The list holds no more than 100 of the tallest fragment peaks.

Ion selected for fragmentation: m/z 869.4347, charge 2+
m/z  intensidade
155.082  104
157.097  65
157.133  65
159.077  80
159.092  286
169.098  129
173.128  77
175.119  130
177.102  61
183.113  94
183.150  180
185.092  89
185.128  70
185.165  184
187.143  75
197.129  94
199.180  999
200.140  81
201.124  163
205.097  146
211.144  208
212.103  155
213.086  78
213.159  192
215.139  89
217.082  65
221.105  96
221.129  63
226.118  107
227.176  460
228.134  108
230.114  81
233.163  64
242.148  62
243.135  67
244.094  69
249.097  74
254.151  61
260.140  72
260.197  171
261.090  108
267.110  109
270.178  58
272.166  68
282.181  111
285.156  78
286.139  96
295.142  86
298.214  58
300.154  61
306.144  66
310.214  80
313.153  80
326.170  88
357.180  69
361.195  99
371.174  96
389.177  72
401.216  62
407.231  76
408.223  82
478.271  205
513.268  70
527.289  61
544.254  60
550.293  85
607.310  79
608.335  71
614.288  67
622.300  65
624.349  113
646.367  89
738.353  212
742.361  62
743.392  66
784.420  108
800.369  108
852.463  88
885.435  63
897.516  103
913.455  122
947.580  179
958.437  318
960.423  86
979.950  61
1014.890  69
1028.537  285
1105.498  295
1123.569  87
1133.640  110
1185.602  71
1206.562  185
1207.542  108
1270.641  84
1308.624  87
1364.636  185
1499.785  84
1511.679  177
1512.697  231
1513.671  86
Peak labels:
* 199.180 = a2+
* 227.176 = b2+
* 260.197 = y2+
* 306.144 = int. FGT
* 478.271 = y4+
* 544.254 = y9-H2O++
* 607.310 = y5+
* 738.353 = y6+
* 958.437 = y8+
* 1105.498 = y9+
* 1206.562 = y10+
* 1364.636 = y12+
* 1511.679 = y13+
Peptide: LIFGTTFGYMESMLK
Certainty: confident, 99%
Molecular formula: C81H124N16O22S2
Intensity explained: 29%
Bonds covered: 9 of 14
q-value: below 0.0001
Protein match: Uncharacterized ABC-type transport system, periplasmic component/surface lipoprotein (Rmet_0794, Q1LQ96)
Position in protein: 112-126
Taxon: Cupriavidus metallidurans
Residues whose order the peaks leave open: G4-T5, G8-Y9, S12-M13, L14-K15

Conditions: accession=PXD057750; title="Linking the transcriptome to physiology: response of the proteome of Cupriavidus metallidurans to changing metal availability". The sample was prepared from Cupriavidus metallidurans CH34. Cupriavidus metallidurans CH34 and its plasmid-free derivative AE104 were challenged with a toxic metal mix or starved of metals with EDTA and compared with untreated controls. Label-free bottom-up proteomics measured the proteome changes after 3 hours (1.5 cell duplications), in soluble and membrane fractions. Protease: trypsin. Spectra were acquired by HCD fragmentation; the instrument was Orbitrap Exploris 480.